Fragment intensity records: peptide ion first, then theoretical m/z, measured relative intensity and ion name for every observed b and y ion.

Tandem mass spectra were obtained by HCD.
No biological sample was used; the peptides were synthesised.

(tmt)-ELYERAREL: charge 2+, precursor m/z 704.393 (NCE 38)
359.213 82 b1
417.246 14 y3
460.756 9 b5²⁺
468.749 14 y7²⁺
472.297 36 b2
488.283 27 y4
525.291 45 y8²⁺
574.325 100 b7²⁺
635.360 36 b3
638.846 50 b8²⁺
644.384 32 y5
764.403 45 b4
936.490 9 y7
991.541 9 b6
1049.574 18 y8

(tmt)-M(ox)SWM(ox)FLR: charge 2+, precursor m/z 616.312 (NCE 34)
175.119 100 y1
288.203 6 y2
377.206 12 b1
435.271 8 y3
464.238 4 b2
650.317 12 b3
768.386 14 y5
797.352 10 b4
855.418 14 y6
944.421 10 b5
1057.505 4 b6

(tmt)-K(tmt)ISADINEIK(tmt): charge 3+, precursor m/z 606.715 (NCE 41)
294.218 11 b1²⁺
350.760 4 b2²⁺
376.276 35 y1
394.276 10 b3²⁺
429.794 6 b4²⁺
487.308 100 b5²⁺
489.360 18 y2
543.850 7 b6²⁺
587.428 7 b1
600.871 17 b7²⁺
618.402 8 y3
665.393 9 b8²⁺
732.445 13 y4
787.544 2 b3
845.529 7 y5
858.581 2 b4
960.556 2 y6
973.608 14 b5
1086.692 2 b6
1118.625 3 y8
1231.710 2 y9
1329.778 4 b8

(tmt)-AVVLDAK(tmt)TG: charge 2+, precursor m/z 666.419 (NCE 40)
301.207 100 b1
400.276 99 b2
499.344 71 b3
534.345 24 y3
578.379 14 b7²⁺
605.382 82 y4
612.428 23 b4
720.409 29 y5
727.455 79 b5
798.492 17 b6
833.493 28 y6
932.561 25 y7
1031.630 17 y8

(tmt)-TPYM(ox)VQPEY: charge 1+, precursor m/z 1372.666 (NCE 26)
331.218 12 b1
536.235 3 y4
591.334 9 b3
738.369 16 b4
837.438 32 b5
965.496 100 b6
1042.455 19 y8
1062.549 2 b7
1191.592 13 b8

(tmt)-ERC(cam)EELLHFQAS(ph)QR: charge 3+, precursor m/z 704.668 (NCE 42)
175.119 79 y1
258.161 6 b2²⁺
303.178 18 y2
359.213 13 b1
402.697 22 b4²⁺
467.219 100 b5²⁺
515.314 6 b2
523.761 64 b6²⁺
580.303 60 b7²⁺
648.832 35 b8²⁺
722.366 9 b9²⁺
786.396 6 b10²⁺
804.387 10 b4
933.430 33 b5
1046.514 23 b6
1159.598 25 b7

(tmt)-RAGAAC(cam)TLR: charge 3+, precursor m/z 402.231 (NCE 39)
175.119 100 y1
193.639 11 b1²⁺
257.669 3 b3²⁺
288.203 13 y2
293.187 8 b4²⁺
328.706 16 b5²⁺
389.251 22 y3
408.721 20 b6²⁺
459.245 4 b7²⁺
514.330 2 b3
549.281 26 y4
585.367 5 b4
620.318 17 y5
656.404 4 b5
691.356 5 y6
748.377 9 y7
819.414 11 y8
917.482 4 b7

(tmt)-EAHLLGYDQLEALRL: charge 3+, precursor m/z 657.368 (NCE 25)
284.158 51 b3²⁺
288.203 12 y2
340.700 100 b4²⁺
359.213 1 b1
397.242 53 b5²⁺
401.287 6 y3
421.758 1 y7²⁺
425.753 54 b6²⁺
430.250 4 b2
472.324 18 y4
479.272 1 y8²⁺
507.285 15 b7²⁺
560.803 2 y9²⁺
564.798 48 b8²⁺
567.309 44 b3
601.367 35 y5
628.827 44 b9²⁺
645.856 8 y11²⁺
680.393 19 b4
685.369 23 b10²⁺
702.398 3 y12²⁺
714.451 20 y6
749.891 12 b11²⁺
785.409 7 b12²⁺
793.477 5 b5
841.951 3 b13²⁺
842.509 17 y7
850.498 3 b6
957.536 20 y8
1013.562 1 b7
1120.600 9 y9
1128.589 2 b8
1177.621 35 y10
1290.705 10 y11

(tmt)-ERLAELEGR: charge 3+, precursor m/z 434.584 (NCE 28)
175.119 12 y1
232.140 96 y2
237.637 3 y4²⁺
258.161 32 b2²⁺
314.703 4 b3²⁺
350.221 7 b4²⁺
359.213 4 b1
361.183 19 y3
414.742 43 b5²⁺
471.285 21 b6²⁺
472.270 9 y8²⁺
474.267 32 y4
535.806 100 b7²⁺
564.317 21 b8²⁺
603.310 15 y5
674.347 7 y6
787.431 4 y7

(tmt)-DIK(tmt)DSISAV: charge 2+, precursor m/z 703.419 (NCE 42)
118.086 3 y1
189.123 2 y2
276.155 1 y3
345.197 38 b1
458.281 15 b2
465.787 100 b4²⁺
509.303 52 b5²⁺
565.845 18 b6²⁺
609.361 26 b7²⁺
644.879 5 b8²⁺
930.566 4 b4
948.556 6 y7
1017.598 5 b5
1061.640 7 y8
1130.682 2 b6

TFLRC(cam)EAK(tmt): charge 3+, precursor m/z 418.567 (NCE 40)
249.123 12 b2
368.697 2 y4²⁺
376.276 100 y1
446.747 23 y5²⁺
447.313 78 y2
503.289 87 y6²⁺
518.309 4 b4
576.355 26 y3
576.823 22 y7²⁺
678.339 11 b5
736.386 47 y4

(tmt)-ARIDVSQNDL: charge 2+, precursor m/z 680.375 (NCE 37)
132.102 7 y1
247.129 10 y2
361.172 5 y3
392.748 8 b5²⁺
436.264 12 b6²⁺
457.308 6 b2
500.293 25 b7²⁺
557.314 28 b8²⁺
614.828 100 b9²⁺
685.419 25 b4
784.488 6 b5
871.520 10 b6
999.578 10 b7

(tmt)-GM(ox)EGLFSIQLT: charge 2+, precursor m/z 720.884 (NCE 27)
120.066 8 y1
233.150 22 y2
361.208 15 y3
620.291 14 b4
733.375 85 b5
880.444 70 b6
967.476 97 b7
1080.560 100 b8
1208.618 81 b9